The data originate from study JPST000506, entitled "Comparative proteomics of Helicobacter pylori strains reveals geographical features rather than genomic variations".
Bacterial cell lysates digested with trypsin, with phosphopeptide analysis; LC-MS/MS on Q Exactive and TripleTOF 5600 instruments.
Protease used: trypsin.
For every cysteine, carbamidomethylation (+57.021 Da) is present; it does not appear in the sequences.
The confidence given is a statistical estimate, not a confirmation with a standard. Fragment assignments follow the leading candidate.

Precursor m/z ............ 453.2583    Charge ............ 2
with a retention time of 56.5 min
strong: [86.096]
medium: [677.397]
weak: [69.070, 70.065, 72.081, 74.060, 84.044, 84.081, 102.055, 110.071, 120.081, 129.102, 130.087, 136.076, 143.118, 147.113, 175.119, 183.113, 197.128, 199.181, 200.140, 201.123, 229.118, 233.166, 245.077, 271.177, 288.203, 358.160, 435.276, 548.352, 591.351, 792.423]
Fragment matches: 84.044 [E-H2O immonium], 86.096 [L/I immonium], 102.055 [E immonium], 120.081 [F immonium], 175.119 [y_1], 201.123 [a_2], 229.118 [b_2], 245.077 [int. DE], 271.177 [y_2-NH3], 288.203 [y_2], 358.160 [b_3], 435.276 [y_3], 548.352 [y_4], 677.397 [y_5], 792.423 [y_6]
Plausible peptides: {"IDEIFLR": 0.99}
Formula: C42H68N10O12
Error: +0.3 ppm
Matched intensity: 75%
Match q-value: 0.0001
Taxon: Helicobacter pylori
Precursor neutral mass: 904.502 Da